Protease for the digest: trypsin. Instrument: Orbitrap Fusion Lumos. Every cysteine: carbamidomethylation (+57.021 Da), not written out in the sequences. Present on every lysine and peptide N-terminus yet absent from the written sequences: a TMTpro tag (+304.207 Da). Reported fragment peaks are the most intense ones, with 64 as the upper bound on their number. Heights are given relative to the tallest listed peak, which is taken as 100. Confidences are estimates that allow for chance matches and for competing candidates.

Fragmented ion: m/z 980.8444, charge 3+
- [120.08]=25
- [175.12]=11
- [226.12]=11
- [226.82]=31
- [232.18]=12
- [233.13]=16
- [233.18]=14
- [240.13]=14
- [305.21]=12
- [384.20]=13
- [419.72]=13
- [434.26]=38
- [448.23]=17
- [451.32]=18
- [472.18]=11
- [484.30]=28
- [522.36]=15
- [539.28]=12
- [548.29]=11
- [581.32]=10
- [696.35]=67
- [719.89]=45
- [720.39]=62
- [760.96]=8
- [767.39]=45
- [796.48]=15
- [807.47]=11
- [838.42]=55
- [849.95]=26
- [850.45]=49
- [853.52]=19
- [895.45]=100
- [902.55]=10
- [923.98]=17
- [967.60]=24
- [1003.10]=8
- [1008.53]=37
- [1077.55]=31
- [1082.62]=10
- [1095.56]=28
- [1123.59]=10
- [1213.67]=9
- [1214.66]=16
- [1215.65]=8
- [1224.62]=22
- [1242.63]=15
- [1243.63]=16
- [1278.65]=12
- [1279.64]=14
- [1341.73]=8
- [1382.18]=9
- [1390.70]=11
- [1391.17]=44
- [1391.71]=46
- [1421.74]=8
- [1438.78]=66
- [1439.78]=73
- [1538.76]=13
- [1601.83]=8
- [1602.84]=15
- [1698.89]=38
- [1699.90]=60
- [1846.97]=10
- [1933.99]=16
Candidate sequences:
#1 EFDAAGISFPYPQMDVNFKR (confident, 99%)
Modified residues: only the fixed ones; Chemical formula: C123[13C]14H204N28[15N]4O37S; Mass error: -0.8 ppm; Cleavages seen: 16 of 19; Observed mass: 2939.511 Da; Residues the ladder does not order: V16-K19
Peak labels: [(120.08, "immonium F"), (175.12, "y(1)"), (226.12, "internal PQ"), (305.21, "intact tag"), (434.26, "b(1)"), (472.18, "internal PQMD"), (484.30, "y(5)++"), (581.32, "b(2)"), (696.35, "b(3)"), (719.89, "y(9)++"), (720.39, "y(9)++ 13C"), (767.39, "b(4)"), (838.42, "b(5)"), (849.95, "y(11)++"), (850.45, "y(11)++ 13C"), (895.45, "b(6)"), (967.60, "y(5)"), (1008.53, "b(7)"), (1077.55, "b(8)-H2O"), (1082.62, "y(6)"), (1095.56, "b(8)"), (1213.67, "y(7)"), (1224.62, "b(9)-H2O"), (1242.63, "b(9)"), (1243.63, "b(9) 13C"), (1341.73, "y(8)"), (1421.74, "y(9)-NH3"), (1438.78, "y(9)"), (1439.78, "y(9) 13C"), (1601.83, "y(10)"), (1602.84, "y(10) 13C"), (1698.89, "y(11)"), (1699.90, "y(11) 13C")]